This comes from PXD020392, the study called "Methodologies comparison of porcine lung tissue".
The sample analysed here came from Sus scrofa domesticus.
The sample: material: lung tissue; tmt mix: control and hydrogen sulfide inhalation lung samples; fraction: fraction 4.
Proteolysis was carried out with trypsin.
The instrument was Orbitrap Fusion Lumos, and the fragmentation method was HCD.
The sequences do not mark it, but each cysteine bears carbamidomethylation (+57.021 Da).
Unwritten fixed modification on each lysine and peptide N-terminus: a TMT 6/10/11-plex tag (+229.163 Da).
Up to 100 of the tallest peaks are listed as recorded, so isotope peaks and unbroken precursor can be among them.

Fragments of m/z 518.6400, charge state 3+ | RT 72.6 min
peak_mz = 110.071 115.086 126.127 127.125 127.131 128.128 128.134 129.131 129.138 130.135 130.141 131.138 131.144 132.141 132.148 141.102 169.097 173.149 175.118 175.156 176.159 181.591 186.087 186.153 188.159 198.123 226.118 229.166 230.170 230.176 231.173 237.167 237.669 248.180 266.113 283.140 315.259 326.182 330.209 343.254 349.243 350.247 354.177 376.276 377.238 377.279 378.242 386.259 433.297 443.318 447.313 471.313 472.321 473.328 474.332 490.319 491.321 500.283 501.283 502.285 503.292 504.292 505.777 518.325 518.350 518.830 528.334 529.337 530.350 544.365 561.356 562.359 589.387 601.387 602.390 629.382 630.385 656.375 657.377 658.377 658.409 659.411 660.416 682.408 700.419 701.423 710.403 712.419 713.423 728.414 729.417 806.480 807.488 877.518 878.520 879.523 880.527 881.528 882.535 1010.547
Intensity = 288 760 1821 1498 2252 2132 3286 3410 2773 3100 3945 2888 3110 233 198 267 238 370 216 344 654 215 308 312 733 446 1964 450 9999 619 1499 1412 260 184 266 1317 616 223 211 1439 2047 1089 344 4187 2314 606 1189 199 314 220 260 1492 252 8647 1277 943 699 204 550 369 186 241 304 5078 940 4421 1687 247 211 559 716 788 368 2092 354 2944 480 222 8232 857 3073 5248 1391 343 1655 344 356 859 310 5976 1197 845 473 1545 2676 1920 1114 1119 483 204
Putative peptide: LQGEAPQGAPK
How sure: 0.99
Mods: only the fixed ones | Molecular formula: C63[13C]8H118N16[15N]2O20 | Bonds covered: 9 of 10 | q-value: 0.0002 | Measured neutral mass: 1552.898 Da | Order not fixed by the main ion series: P6-Q7
Annotated peaks:
  126.127 reporter
  127.125 reporter
  127.131 reporter
  128.128 reporter
  128.134 reporter
  129.131 reporter
  129.138 reporter
  130.135 reporter
  130.141 reporter
  131.138 reporter
  131.144 reporter
  132.141 reporter iso1
  132.148 reporter iso1
  141.102 int(AP-CO)
  169.097 int(AP)
  186.087 int(QG)
  198.123 int(PQ-CO)
  226.118 int(PQ)
  230.170 intact tag
  231.173 intact tag iso1
  237.167 y2++
  237.669 y2++ iso1
  283.140 int(PQG)
  315.259 a1
  343.254 b1
  354.177 int(APQG)
  376.276 y1
  377.279 y1 iso1
  443.318 a2
  471.313 b2
  473.328 y2
  474.332 y2 iso1
  528.334 b3
  529.337 b3 iso1
  544.365 y3
  601.387 y4
  602.390 y4 iso1
  629.382 a4
  630.385 a4 iso1
  657.377 b4
  658.377 b4 iso1
  700.419 a5
  701.423 a5 iso1
  710.403 b5-H2O
  712.419 y5-NH3
  713.423 y5-NH3 iso1
  728.414 b5
  729.417 b5 iso1
  1010.547 b8